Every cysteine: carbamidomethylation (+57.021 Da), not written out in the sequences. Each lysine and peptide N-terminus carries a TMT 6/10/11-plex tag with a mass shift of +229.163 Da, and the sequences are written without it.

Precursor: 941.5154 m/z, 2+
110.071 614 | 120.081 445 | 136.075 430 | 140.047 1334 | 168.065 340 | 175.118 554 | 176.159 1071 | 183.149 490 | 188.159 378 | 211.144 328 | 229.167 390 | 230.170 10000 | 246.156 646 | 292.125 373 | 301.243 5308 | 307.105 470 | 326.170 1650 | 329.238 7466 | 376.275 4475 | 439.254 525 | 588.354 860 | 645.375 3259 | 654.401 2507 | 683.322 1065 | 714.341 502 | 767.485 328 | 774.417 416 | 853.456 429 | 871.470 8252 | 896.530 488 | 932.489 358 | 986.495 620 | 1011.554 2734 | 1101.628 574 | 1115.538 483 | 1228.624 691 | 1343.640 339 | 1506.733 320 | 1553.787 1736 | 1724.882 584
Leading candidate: VPLDIEDPEGPDK
Est. probability: 0.99
Molecular formula: C78[13C]8H138N16[15N]2O28 | Error: +1.4 ppm | Explained intensity: 85% | Cleavages seen: 10 of 12 | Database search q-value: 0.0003 | From protein: Uncharacterized protein (NEMVEDRAFT_v1g226879, A7S667) | Position in protein: 766-778 | Measured neutral mass: 1881.016 Da
Peaks accounted for:
110.071 614 [unknown] | 120.081 445 [unknown] | 136.075 430 [unknown] | 140.047 1334 [unknown] | 168.065 340 [unknown] | 175.118 554 [unknown] | 176.159 1071 [unknown] | 183.149 490 [internal PL-CO] | 188.159 378 [unknown] | 211.144 328 [internal PL] | 229.167 390 [unknown] | 230.170 10000 [intact tag] | 246.156 646 [unknown] | 292.125 373 [unknown] | 301.243 5308 [a1] | 307.105 470 [unknown] | 326.170 1650 [internal PLD] | 329.238 7466 [b1] | 376.275 4475 [y1] | 439.254 525 [internal PLDI] | 588.354 860 [y3] | 645.375 3259 [y4] | 654.401 2507 [b4] | 683.322 1065 [internal PLDIED] | 714.341 502 [unknown] | 767.485 328 [b5] | 774.417 416 [y5] | 853.456 429 [y6-H2O] | 871.470 8252 [y6] | 896.530 488 [b6] | 932.489 358 [unknown] | 986.495 620 [y7] | 1011.554 2734 [b7] | 1101.628 574 [unknown] | 1115.538 483 [y8] | 1228.624 691 [y9] | 1343.640 339 [y10] | 1506.733 320 [unknown] | 1553.787 1736 [y12] | 1724.882 584 [unknown]

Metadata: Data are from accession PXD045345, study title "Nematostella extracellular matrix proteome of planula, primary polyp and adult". Sample: Nematostella vectensis. Sample conditions: material: decellularized mesoglea (extracellular matrix). Protease for the digest: trypsin. Acquired on Q Exactive.